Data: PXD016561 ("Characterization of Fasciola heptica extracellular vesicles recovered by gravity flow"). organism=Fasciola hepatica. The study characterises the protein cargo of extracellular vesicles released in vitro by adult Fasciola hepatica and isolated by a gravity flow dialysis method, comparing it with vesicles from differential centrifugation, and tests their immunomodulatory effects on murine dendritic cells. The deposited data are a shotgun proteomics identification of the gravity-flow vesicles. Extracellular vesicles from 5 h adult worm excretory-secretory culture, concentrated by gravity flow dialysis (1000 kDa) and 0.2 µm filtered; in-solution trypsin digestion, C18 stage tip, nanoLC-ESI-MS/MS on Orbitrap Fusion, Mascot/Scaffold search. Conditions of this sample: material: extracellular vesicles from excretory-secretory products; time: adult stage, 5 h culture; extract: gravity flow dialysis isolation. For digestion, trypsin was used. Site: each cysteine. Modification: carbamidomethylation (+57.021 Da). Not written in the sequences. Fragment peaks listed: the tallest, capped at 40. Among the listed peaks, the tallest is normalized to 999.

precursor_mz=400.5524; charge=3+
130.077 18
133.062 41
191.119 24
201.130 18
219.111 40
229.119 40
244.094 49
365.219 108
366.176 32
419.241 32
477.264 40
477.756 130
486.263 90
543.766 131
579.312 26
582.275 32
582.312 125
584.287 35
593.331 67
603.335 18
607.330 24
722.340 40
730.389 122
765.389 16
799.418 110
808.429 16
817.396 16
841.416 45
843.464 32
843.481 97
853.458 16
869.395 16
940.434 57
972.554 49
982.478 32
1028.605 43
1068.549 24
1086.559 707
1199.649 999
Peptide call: IDQLHLDFAK
Probability: 0.99
Other candidates: none
Mods: none | Precursor error: +0.6 ppm | Share of listed intensity explained: 68% | Protein match: Alpha actinin sarcomeric (D915_005898, A0A4E0R869) | Position in protein: 505-514
Annotation: {"1199.649": "parent", "1086.559": "y9", "477.756": "y8-NH3^2", "730.389": "y6", "365.219": "y3", "843.481": "y7", "593.331": "y5", "244.094": "internal DQ", "229.119": "b2", "477.264": "y8-H2O^2", "366.176": "internal HLD", "1068.549": "y9-H2O"}